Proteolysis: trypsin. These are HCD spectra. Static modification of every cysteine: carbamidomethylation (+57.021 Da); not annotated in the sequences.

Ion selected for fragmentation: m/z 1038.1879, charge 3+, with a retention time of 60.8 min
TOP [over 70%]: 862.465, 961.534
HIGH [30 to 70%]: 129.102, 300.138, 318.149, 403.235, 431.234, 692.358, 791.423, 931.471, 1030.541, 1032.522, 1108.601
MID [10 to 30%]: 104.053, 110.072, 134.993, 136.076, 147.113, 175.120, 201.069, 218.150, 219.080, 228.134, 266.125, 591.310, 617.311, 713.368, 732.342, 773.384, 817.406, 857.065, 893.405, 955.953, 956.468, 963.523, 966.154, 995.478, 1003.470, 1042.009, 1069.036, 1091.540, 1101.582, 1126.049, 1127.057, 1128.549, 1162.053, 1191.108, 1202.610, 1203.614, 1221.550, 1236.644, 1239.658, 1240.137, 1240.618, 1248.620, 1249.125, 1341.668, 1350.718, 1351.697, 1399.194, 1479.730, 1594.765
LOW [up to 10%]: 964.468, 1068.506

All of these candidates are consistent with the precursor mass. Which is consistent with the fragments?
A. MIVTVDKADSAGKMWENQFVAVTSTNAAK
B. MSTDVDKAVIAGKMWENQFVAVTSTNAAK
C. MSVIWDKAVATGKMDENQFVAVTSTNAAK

The answer is MSVIWDKAVATGKMDENQFVAVTSTNAAK, option C.

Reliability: 0.99
Ion assignments: 147.113 (y1), 218.150 (y2), 403.235 (y4), 591.310 (y6), 692.358 (y7), 791.423 (y8), 862.465 (y9), 961.534 (y10), 1108.601 (y11), 1236.644 (y12), 1350.718 (y13), 1479.730 (y14), 1594.765 (y15), 955.953 (y18(2+)), 1042.009 (y20(2+)), 1091.540 (y21(2+)), 1127.057 (y22(2+)), 1191.108 (y23(2+)), 1248.620 (y24(2+)), 1341.668 (y25(2+)), 219.080 (b2), 318.149 (b3), 431.234 (b4), 617.311 (b5), 732.342 (b6), 931.471 (b8), 1030.541 (b9), 1101.582 (b10), 1202.610 (b11), 817.406 (b15(2+)), 1126.049 (b20(2+)), 129.102 (y1-18), 201.069 (b2-18), 300.138 (b3-18), 1032.522 (precursor-17(3+)), 104.053 (Imm-M), 1203.614 (b11 iso1), 1249.125 (y24(2+) iso1)